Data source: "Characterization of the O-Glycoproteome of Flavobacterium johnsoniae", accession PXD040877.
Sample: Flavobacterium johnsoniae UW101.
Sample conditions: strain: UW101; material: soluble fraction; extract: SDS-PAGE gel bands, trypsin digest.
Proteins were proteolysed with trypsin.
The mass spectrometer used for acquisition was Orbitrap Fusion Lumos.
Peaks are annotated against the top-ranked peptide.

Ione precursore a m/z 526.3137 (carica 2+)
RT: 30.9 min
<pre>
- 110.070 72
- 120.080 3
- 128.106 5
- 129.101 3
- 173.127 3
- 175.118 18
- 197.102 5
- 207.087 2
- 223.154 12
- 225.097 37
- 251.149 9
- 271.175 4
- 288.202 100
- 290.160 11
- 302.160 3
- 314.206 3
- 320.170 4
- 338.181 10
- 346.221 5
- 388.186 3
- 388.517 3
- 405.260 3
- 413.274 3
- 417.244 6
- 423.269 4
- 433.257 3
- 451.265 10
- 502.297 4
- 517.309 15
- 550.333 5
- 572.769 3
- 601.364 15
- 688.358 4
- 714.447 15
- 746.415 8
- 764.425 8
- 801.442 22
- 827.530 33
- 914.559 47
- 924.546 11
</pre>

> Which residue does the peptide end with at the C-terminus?
Arginine (R).

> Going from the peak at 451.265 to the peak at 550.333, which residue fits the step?
The separation is 99.068, consistent with valine (V) at residue mass 99.068.

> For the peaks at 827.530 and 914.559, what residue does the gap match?
They sit 87.029 apart, and that matches serine (S) (residue mass 87.032).

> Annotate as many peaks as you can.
{"imm(H)": 110.070, "y(1)": 175.118, "a(2)": 197.102, "b(2)-H2O": 207.087, "b(2)": 225.097, "y(2)-NH3": 271.175, "y(2)": 288.202, "internal SLI": 314.206, "b(3)-H2O": 320.170, "b(3)": 338.181, "y(7)-H2O^2": 405.260, "internal SLIV": 413.274, "a(4)": 423.269, "b(4)-H2O": 433.257, "b(4)": 451.265, "y(4)": 502.297, "precursor-H2O^2": 517.309, "b(5)": 550.333, "y(5)": 601.364, "y(6)": 714.447, "b(7)-H2O": 746.415, "b(7)": 764.425, "y(7)": 827.530, "y(8)": 914.559}

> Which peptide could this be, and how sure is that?
- HSLIVVDLR (99%)

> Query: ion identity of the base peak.
m/z 288.202 is due to y(2), that is, the last 2 residues (LR), charge 1+.

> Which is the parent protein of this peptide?
Alpha/beta hydrolase fold protein (Fjoh_3105, A5FF96), residues 63 to 71.